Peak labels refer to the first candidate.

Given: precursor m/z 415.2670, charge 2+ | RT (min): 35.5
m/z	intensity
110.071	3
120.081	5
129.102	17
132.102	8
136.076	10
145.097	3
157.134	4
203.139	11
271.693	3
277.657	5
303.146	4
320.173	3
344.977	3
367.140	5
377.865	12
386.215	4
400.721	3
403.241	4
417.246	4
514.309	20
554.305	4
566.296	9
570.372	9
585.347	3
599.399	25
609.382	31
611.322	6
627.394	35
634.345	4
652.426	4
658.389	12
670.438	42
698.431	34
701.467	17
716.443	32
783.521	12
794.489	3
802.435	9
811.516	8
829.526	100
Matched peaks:
ion	m/z
y(1) +L	132.102
y(2) +A	203.139
y(6)	701.467
b(4)	386.215
b(5) +K	514.309
b(6) +L	627.394
b(7) +A	698.431
b(6)-H2O	609.382
a(6)	599.399
a(7)	670.438
precursor	829.526
Peptide candidates:
  GATRKLAL - 0.60
  QTRKLAI - 0.35
The evidence is split between these peptides.
Neutral mass: 828.519 Da

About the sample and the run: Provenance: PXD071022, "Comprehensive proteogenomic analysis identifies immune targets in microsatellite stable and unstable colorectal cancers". This one is from Homo sapiens. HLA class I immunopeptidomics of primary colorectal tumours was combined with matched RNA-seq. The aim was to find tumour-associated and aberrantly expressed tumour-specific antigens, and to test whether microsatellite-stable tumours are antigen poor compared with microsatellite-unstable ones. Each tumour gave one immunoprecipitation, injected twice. Recorded for this sample: material: primary tumor tissue (colon); clinical group: colorectal adenocarcinoma; extract: HLA class I peptides (W6/32 immunoprecipitation). These peptides were analyzed without prior protease digestion. Instrument: Orbitrap Ascend.